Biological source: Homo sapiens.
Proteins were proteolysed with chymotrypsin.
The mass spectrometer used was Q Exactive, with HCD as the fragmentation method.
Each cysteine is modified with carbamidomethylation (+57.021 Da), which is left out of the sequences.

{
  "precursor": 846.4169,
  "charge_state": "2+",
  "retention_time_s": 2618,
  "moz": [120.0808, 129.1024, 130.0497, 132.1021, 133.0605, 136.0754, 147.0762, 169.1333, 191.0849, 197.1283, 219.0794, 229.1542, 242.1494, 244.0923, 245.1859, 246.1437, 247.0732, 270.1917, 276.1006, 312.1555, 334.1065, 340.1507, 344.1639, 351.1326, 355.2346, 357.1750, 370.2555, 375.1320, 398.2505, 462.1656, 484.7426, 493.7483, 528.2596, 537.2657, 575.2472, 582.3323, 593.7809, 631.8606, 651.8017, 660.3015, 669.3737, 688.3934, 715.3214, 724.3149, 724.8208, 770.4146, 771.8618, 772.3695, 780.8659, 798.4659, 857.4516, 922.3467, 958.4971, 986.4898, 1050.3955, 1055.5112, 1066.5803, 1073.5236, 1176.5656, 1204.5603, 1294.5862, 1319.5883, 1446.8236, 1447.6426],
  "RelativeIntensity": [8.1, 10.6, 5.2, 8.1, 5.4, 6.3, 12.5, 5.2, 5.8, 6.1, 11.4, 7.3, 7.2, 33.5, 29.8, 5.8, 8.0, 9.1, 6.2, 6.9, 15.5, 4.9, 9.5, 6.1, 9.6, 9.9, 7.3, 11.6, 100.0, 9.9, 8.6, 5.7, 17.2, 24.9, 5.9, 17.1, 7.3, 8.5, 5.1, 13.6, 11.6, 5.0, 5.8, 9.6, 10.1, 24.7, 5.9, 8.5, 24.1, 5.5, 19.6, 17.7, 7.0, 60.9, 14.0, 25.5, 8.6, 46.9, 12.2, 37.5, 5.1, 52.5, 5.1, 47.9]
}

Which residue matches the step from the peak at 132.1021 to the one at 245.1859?
That is a gap of 113.0838, so it matches leucine or isoleucine (L/I) (residue mass 113.0841).

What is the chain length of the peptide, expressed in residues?
The peptide has 15 residues.

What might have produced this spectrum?
RLQPSSTSESMDQLL, very high, 99%

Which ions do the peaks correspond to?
[(132.1021, "y1"), (245.1859, "y2"), (1294.5862, "y12"), (270.1917, "b2"), (398.2505, "b3"), (582.3323, "b5"), (669.3737, "b6"), (770.4146, "b7"), (857.4516, "b8"), (986.4898, "b9"), (493.7483, "b9++"), (1073.5236, "b10"), (537.2657, "b10++"), (1204.5603, "b11"), (1319.5883, "b12"), (660.3015, "b12++"), (1447.6426, "b13"), (780.8659, "b14++"), (355.2346, "y3-H2O"), (484.7426, "b9-H2O++"), (1055.5112, "b10-H2O"), (528.2596, "b10-H2O++"), (593.7809, "b11-H2O++"), (715.3214, "b13-H2O++"), (771.8618, "b14-H2O++"), (370.2555, "a3"), (958.4971, "a9"), (1176.5656, "a11"), (191.0849, "internal-SM-CO"), (219.0794, "internal-SM"), (242.1494, "internal-LQ"), (244.0923, "internal-DQ"), (247.0732, "internal-MD"), (334.1065, "internal-SMD"), (357.1750, "internal-DQL"), (375.1320, "internal-MDQ"), (462.1656, "internal-SMDQ"), (772.3695, "b14-H2O++ 13C")]

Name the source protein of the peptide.
Ataxin-2 (ATXN2, Q99700), residues 805 to 819.